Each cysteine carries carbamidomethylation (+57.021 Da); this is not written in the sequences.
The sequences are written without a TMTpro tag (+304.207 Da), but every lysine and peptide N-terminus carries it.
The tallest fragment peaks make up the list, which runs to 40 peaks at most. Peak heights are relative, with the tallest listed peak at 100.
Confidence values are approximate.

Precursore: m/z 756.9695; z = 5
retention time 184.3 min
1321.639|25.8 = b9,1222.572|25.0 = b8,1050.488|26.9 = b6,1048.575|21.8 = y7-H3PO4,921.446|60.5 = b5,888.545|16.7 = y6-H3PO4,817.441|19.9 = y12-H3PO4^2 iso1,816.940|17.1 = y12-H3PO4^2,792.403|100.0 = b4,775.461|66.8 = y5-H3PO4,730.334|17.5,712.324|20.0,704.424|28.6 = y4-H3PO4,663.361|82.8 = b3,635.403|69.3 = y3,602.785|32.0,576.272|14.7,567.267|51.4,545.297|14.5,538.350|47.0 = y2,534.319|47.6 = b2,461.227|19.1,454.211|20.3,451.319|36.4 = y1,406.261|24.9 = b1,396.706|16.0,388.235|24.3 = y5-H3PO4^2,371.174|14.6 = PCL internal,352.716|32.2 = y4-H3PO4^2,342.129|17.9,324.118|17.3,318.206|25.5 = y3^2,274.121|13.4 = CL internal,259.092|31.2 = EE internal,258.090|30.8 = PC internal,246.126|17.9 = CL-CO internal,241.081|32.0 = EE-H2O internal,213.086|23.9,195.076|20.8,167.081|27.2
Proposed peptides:
1. TQEEEETAVPTSQGTGTPCLTLCLAS[+79.9663]PSK, 0.99
PTMs: phosphorylation on S26
Calculated mass: 3779.8132 Da
Bond coverage: 11 of 28
Source protein: LINE-1 type transposase domain-containing protein 1 (L1TD1, Q5T7N2)
Species: Homo sapiens

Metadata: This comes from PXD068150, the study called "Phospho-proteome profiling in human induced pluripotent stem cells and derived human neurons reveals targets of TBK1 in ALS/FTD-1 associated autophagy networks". Material from Homo sapiens was analysed. Conditions of this sample: method: TMTpro 18-plex, Orbitrap HCD MS2. Enzyme used for proteolysis: trypsin. Dissociation method: HCD.